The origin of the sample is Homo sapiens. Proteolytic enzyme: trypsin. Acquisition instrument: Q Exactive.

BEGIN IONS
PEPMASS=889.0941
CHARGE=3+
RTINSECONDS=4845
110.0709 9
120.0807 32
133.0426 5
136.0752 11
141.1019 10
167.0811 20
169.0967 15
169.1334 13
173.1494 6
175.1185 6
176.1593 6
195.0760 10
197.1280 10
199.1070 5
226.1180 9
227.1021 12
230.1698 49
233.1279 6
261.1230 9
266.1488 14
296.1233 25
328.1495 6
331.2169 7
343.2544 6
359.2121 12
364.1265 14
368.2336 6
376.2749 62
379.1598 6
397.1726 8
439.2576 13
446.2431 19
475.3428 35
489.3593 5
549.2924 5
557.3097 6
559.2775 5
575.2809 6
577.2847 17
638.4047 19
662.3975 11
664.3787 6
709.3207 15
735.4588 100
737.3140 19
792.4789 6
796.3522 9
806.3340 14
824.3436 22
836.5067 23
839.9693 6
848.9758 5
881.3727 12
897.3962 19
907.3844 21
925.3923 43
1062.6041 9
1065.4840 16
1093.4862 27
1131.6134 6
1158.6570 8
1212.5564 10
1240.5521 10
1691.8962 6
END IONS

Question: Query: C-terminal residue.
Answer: Lysine, K.

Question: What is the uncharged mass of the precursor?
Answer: 2664.260 Da, the result of (m/z minus 1.00728) times 3.

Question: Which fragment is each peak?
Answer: 120.0807 (imm F) | 133.0426 (imm C(cam)) | 136.0752 (imm Y) | 141.1019 (int(PA-CO)) | 169.0967 (int(PA)) | 169.1334 (int(PV-CO)) | 197.1280 (int(PV)) | 199.1070 (int(TP)) | 227.1021 (int(PE)) | 230.1698 (tag ion) | 233.1279 (int(PY-CO)) | 261.1230 (int(PY)) | 328.1495 (int(PET)) | 331.2169 (a1) | 359.2121 (b1) | 364.1265 (int(PVS(ph))) | 368.2336 (y4 2+) | 376.2749 (y1) | 446.2431 (b2) | 475.3428 (y2) | 549.2924 (a3) | 559.2775 (b3-H2O) | 577.2847 (b3) | 638.4047 (y3) | 664.3787 (y10-H3PO4 2+) | 709.3207 (a4) | 735.4588 (y4) | 737.3140 (b4) | 796.3522 (a5) | 806.3340 (b5-H2O) | 824.3436 (b5) | 836.5067 (y5) | 897.3962 (a6) | 907.3844 (b6-H2O) | 925.3923 (b6) | 1062.6041 (y7) | 1065.4840 (a8) | 1093.4862 (b8) | 1131.6134 (y8-H3PO4) | 1212.5564 (a9) | 1240.5521 (b9)

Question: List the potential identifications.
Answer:
  (tmt)-ESMC(cam)STPAFPVS(ph)PETPYVK(tmt), secure